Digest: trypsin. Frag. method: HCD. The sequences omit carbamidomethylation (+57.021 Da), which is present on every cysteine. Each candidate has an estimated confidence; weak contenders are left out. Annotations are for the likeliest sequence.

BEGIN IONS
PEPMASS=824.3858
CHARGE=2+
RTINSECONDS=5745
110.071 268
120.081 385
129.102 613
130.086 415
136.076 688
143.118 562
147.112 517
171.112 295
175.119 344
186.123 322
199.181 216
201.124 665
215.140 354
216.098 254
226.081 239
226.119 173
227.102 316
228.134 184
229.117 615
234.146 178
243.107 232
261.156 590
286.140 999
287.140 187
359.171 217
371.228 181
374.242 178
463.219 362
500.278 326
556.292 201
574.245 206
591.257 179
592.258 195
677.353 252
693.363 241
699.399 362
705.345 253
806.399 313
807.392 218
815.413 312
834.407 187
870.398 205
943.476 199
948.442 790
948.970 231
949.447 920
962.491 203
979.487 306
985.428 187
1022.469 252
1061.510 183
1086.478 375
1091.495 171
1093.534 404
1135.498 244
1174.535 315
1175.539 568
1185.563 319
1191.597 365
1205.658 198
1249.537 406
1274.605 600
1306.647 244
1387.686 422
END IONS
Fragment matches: 129.10 = y_1-H2O, 130.09 = y_1-NH3, 136.08 = imm(Y), 147.11 = y_1, 201.12 = a_2, 229.12 = b_2, 286.14 = b_3, 806.40 = y_7-CH4SO, 870.40 = y_7, 985.43 = y_8, 1086.48 = y_9, 1249.54 = y_10
Call: DLGIYTDAVM[+15.9949]NEYK (secure)
PTMs: oxidation on M10
Formula: C72H110N16O26S
Cleavages seen: 7 of 13
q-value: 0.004
Measured neutral mass: 1646.757 Da
Order not fixed by the main ion series: D1-L2, A8-Y13